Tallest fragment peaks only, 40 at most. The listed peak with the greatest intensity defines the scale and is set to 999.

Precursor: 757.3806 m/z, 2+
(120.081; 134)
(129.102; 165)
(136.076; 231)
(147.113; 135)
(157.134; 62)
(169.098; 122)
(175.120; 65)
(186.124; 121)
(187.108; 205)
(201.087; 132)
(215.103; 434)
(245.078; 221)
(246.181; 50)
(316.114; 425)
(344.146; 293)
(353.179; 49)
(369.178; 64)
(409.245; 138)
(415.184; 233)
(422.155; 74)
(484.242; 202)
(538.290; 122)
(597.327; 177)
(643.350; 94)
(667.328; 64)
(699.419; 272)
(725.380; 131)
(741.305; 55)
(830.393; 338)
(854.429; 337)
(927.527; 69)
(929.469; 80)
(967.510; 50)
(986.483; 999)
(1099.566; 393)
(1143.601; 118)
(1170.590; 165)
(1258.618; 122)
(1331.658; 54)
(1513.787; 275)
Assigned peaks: 147.113 -> y1 +K, 246.181 -> y2 +V, 409.245 -> y3 +Y, 538.290 -> y4 +E, 667.328 -> y5 +E, 830.393 -> y6 +Y, 929.469 -> y7 +V, 986.483 -> y8 +G, 1099.566 -> y9 +L, 1170.590 -> y10 +A, 215.103 -> b2 +VD, 344.146 -> b3 +E, 415.184 -> b4 +A, 129.102 -> y1-H2O, 187.108 -> a2, 201.087 -> internal EA, 245.078 -> internal DE, 316.114 -> internal DEA, 422.155 -> internal YEE, 136.076 -> immonium Y
Candidate sequences:
  VDEALGVYEEYVK - 90%
Elemental formula: C69H104N14O24; Matched intensity: 66%; Bond coverage: 11 of 12; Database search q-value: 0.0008; Residues the ladder does not order: V1-D2

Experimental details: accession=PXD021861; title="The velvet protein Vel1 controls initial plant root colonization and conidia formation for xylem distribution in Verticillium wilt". Sample source (organism): Verticillium dahliae JR2. Sample details: strain: JR2; material: mycelium; medium: potato dextrose medium; time: 72 h growth; extract: GFP-Trap affinity pull-down. The protease here was trypsin. Data acquired on Q Exactive HF. These are deconvoluted peaks, so an ion of higher charge, the precursor included, can appear at its 1+ m/z.